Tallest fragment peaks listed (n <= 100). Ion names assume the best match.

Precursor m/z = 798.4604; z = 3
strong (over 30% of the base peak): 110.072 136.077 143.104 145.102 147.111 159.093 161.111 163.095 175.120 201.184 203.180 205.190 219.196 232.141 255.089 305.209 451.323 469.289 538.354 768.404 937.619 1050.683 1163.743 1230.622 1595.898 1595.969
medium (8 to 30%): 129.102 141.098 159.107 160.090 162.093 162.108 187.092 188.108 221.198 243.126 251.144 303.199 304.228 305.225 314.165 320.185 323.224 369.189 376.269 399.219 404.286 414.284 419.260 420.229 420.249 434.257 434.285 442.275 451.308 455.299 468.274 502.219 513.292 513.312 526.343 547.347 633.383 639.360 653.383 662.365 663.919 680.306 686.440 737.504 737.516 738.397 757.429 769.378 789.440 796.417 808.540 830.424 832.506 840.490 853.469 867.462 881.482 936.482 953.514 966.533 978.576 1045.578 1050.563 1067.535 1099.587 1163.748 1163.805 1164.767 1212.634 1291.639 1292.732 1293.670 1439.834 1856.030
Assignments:
y1: 451.323
y2: 538.354
y3: 653.383
y4: 768.404
y5: 881.482
y7: 1067.535
y8: 1230.622
b1: 737.516
b2: 808.540
b4: 1050.683
b5: 1163.748
b6^2+: 663.919
b11: 1856.030
y1-17: 434.285
immonium Y: 136.077
ID: [+304.2054]-K[+304.2054]AEILYN[+0.9840]AIDDSK[+304.2054]
P(correct): 65%
Neutral mass: 2392.359 Da

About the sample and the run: Source organism: Arachis hypogaea. Sample conditions: run type: fraction series; material: shell; extract: high-pH reversed-phase peptide fraction; itraq channels: mixed treatment conditions. The sample was digested using trypsin. For these measurements the instrument was TripleTOF 5600.